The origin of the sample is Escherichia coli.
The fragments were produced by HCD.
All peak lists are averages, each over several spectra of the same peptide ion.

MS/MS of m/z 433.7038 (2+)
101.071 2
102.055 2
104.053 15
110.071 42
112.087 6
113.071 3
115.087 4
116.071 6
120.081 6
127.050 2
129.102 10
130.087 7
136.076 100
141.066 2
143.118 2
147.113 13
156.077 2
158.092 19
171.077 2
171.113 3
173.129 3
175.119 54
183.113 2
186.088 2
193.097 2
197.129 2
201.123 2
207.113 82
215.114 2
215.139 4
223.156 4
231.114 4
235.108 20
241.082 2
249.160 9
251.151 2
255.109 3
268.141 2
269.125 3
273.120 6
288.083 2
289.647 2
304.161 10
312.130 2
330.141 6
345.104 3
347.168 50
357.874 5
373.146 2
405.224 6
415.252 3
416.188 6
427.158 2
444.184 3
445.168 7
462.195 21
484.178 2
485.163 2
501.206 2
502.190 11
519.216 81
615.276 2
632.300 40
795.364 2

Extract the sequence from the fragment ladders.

For precursor m/z 433.7038 and charge 2+: neutral mass 865.393 Da.

Reading from the C-terminal end, the y series starts at water plus a proton (19.018):
y1 175.119: +156.101 = R
y3 347.168: +172.049 = a mass that would fit D + G
y4 462.195: +115.027 = a mass that would fit D
y5 519.216: +57.021 = G
y6 632.300: +113.084 = L/I
y7 795.364: +163.064 = Y
Remaining mass between the last y ion and MH+: 71.04 = A

These steps get as far as AYLG[gap 115.027][gap 172.049]R, leaving the gaps open. Mass does not tell L from I, so L stands for either.

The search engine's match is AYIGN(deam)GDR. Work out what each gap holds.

115.027: N(deam), 115.027 by calculation
172.049: GD, 172.048 by calculation
Its calculated mass is 865.393 Da, and the precursor gives 865.393.

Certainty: very strong
Identified fragments:
175.12 → y1 +R
347.17 → y3 +GD
462.20 → y4 +N(deam)
519.22 → y5 +G
632.30 → y6 +I
795.36 → y7 +Y
235.11 → b2 +AY
158.09 → y1-NH3
273.12 → y2-NH3
330.14 → y3-NH3
444.18 → y4-H2O
445.17 → y4-NH3
501.21 → y5-H2O
502.19 → y5-NH3
615.28 → y6-NH3
207.11 → a2
143.12 → internal IG-CO
171.11 → internal IG
288.08 → internal N(deam)GD
345.10 → internal GN(deam)GD
112.09 → imm(R-NH3)
136.08 → imm(Y)